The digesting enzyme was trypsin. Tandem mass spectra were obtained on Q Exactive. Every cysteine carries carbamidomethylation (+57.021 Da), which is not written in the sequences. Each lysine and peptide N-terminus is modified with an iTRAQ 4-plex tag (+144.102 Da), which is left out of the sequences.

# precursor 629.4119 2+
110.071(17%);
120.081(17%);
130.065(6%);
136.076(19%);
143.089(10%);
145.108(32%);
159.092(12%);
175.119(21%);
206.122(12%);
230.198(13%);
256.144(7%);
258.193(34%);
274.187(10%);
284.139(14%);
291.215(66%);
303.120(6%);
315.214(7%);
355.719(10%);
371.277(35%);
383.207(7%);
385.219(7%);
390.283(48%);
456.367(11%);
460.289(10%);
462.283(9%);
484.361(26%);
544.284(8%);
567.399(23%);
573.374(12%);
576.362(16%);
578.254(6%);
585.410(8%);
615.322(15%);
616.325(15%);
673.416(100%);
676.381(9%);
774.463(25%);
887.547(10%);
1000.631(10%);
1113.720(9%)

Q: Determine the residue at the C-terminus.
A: That is lysine (K).

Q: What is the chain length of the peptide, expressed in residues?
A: Number of residues: 8.

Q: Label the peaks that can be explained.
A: whole tag at 145.108; imm W at 159.092; a1 at 230.198; PW-CO internal at 256.144; b1 at 258.193; y1-NH3 at 274.187; PW internal at 284.139; y1 at 291.215; b2 at 371.277; PWV internal at 383.207; y2 at 390.283; a3 at 456.367; b3 at 484.361; b4-H2O at 567.399; y3 at 576.362; b4 at 585.410; y4 at 673.416; y5 at 774.463; y6 at 887.547; y7 at 1000.631

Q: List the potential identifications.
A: LLLTPWVK
How sure: 99%

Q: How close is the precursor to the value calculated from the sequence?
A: The m/z calculates to 629.4123, so the error is -0.6 ppm.

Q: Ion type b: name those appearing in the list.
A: b1, b2, b3 and b4.

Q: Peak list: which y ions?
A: y1, y2, y3, y4, y5, y6 and y7.

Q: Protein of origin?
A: Eukaryotic translation initiation factor 3 subunit A (Eif3a, P23116), residues 144 to 151.